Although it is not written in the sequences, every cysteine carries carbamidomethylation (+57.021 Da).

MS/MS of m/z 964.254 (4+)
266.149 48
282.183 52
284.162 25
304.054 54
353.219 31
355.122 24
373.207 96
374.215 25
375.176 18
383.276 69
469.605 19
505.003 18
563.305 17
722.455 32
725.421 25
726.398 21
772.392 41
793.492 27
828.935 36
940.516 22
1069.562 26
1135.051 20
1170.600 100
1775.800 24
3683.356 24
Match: RLLPLEAM(ox)ETPEFLQLQNEISSSLSTGQPIAAPSVA - 90%
PTMs: oxidation on M8
Chemical formula: C169H277N43O57S
Theoretical neutral mass: 3852.9819 Da
Matched intensity: 65%
From protein: Type III rhoptry protein 5 (ROP5C, F2YGS9)
Residues: 514-549
Residues the ladder does not order: R1-L3, P4-E6, P11-F13, Q15-Q28, P29-A32, P33-A36
Fragment assignments:
266.149 48 internal-PSV-H2O
282.183 52 none
284.162 25 internal-PSV
304.054 54 none
353.219 31 b6-NH3^2
355.122 24 none
373.207 96 y4
374.215 25 none
375.176 18 none
383.276 69 b3
469.605 19 none
505.003 18 none
563.305 17 none
722.455 32 b6
725.421 25 y8
726.398 21 none
772.392 41 b13^2
793.492 27 b7
828.935 36 b14^2
940.516 22 b8
1069.562 26 b9
1135.051 20 none
1170.600 100 b10
1775.800 24 none
3683.356 24 none

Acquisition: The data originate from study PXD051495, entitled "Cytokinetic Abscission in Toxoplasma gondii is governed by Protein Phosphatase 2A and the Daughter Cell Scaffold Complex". Sample from Toxoplasma gondii. Cleaved with trypsin. Measured on Q Exactive HF.